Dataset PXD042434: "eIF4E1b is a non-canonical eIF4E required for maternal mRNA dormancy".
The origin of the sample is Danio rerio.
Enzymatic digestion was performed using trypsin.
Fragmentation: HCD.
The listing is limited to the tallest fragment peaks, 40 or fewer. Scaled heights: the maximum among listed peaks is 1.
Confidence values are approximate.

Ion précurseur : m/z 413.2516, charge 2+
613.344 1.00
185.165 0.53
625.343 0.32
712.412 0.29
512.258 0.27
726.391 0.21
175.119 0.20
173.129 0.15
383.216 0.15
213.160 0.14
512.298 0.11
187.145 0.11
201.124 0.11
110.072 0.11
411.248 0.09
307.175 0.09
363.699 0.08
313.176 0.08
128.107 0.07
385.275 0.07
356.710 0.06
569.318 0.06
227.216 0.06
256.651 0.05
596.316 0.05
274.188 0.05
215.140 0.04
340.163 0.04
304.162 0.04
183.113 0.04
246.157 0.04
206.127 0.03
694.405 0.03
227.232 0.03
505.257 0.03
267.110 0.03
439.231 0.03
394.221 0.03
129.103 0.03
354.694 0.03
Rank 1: IVTTHVR
Confidence in the match: very strong
Mods: none; Chemical formula: C36H64N12O10; Share of listed intensity explained: 64%; Bond coverage: 6 of 6; From protein: dynamin GTPase (dnm2b, Q6P122); Protein's organism: Danio rerio; Residues whose order the peaks leave open: none
Peak annotations:
613.344 1.00 <y5>
185.165 0.53 <a2>
625.343 0.32 <?>
712.412 0.29 <y6>
512.258 0.27 <?>
726.391 0.21 <?>
175.119 0.20 <y1>
173.129 0.15 <internal VT-CO>
383.216 0.15 <?>
213.160 0.14 <b2>
512.298 0.11 <y4>
187.145 0.11 <?>
201.124 0.11 <internal VT>
110.072 0.11 <Imm-H>
411.248 0.09 <y3>
307.175 0.09 <y5^2>
363.699 0.08 <?>
313.176 0.08 <?>
128.107 0.07 <?>
385.275 0.07 <?>
356.710 0.06 <y6^2>
569.318 0.06 <?>
227.216 0.06 <?>
256.651 0.05 <y4^2>
596.316 0.05 <y5-NH3>
274.188 0.05 <y2>
215.140 0.04 <?>
340.163 0.04 <internal TTH>
304.162 0.04 <?>
183.113 0.04 <internal VT-H2O>
246.157 0.04 <?>
206.127 0.03 <?>
694.405 0.03 <y6-H2O>
227.232 0.03 <?>
505.257 0.03 <?>
267.110 0.03 <?>
439.231 0.03 <internal VTTH>
394.221 0.03 <y3-NH3>
129.103 0.03 <?>
354.694 0.03 <?>